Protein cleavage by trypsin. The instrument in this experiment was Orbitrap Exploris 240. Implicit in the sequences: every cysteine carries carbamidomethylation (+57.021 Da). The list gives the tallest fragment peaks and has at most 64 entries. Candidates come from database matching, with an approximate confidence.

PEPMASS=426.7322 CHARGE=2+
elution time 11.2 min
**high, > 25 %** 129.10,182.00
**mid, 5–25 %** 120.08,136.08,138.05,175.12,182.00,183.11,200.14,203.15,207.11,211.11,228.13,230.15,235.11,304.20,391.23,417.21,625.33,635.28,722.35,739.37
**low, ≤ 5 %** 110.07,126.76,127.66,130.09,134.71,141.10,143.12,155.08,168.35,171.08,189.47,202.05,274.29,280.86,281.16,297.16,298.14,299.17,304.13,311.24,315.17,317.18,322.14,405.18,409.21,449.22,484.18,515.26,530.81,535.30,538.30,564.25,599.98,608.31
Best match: LNSVYTR, 0.90
Modifications: none
Elemental formula: C37H61N11O12
Theoretical neutral mass: 851.4501 Da
Intensity explained: 22%
Bonds covered: 4 of 6
Order not fixed by the main ion series: V4-T6
What each peak is: 136.08 -> Imm-Y, 175.12 -> y1, 200.14 -> a2, 211.11 -> b2-NH3, 228.13 -> b2, 297.16 -> b3-H2O, 298.14 -> b3-NH3, 315.17 -> b3, 538.30 -> y4, 608.31 -> y5-NH3, 625.33 -> y5, 722.35 -> y6-NH3, 739.37 -> y6